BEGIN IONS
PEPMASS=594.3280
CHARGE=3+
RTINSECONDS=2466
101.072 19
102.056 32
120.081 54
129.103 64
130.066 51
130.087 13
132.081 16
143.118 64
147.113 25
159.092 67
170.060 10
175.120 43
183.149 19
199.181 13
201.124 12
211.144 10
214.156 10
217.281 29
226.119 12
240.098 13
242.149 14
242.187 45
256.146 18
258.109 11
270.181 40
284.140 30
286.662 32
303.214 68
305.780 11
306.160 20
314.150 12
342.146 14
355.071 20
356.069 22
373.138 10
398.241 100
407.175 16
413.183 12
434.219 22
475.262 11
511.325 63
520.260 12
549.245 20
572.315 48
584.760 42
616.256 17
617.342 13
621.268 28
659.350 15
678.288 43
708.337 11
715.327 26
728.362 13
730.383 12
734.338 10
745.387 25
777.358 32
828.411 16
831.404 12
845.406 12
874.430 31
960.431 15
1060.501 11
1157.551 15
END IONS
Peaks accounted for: y1 +K (147.113), y6 (745.387), y7 +E (874.430), y8 +W (1060.501), y9 +P (1157.551), b2 +[Carbamidomethyl]-IV (270.181), b3 +Q (398.241), b4 +I (511.325), y1-H2O (129.103), y1-NH3 (130.087), y6-NH3 (728.362), a1 (143.118), a2 (242.187), internal-PWE (413.183), immonium Q (101.072), immonium E (102.056), immonium W (159.092)
Call: [Carbamidomethyl]-IVQILPWEQNEQVK (40%)
Measured neutral mass: 1779.962 Da

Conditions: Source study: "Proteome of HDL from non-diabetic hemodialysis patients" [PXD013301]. Species: Homo sapiens. The sample: material: HDL from plasma; clinical group: hemodialysis, non-diabetic. Peptides were generated by digestion with trypsin. The mass spectrometer was Q Exactive.